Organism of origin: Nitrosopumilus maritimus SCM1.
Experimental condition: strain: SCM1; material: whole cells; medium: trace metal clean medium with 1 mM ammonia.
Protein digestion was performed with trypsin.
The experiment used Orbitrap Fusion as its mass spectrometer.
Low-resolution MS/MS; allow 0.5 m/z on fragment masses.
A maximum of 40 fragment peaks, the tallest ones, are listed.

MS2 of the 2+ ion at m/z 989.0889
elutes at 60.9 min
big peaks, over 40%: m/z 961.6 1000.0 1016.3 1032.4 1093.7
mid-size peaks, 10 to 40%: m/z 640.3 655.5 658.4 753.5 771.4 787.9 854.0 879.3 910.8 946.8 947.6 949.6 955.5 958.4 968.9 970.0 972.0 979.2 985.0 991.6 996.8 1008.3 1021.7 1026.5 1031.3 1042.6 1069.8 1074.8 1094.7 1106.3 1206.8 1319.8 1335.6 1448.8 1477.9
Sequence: LSLDASALIPEVLPLLANK
Probability correct: 0.90
PTMs: none; Formula: C91H157N21O27; Monoisotopic mass: 1976.1558 Da; Precursor error: +3.8 ppm; Cleavages seen: 6 of 18; Taxon: Nitrosopumilus maritimus; Order taken from the database: L1-A5, S6-A7, E11-L13, P14-K19
Annotated peaks:
* 640.3 = b7-H2O
* 655.5 = y6
* 658.4 = b7
* 753.5 = b8-H2O
* 771.4 = b8
* 996.8 = y9
* 1093.7 = y10
* 1094.7 = y10 M+1
* 1206.8 = y11
* 1319.8 = y12
* 1477.9 = y14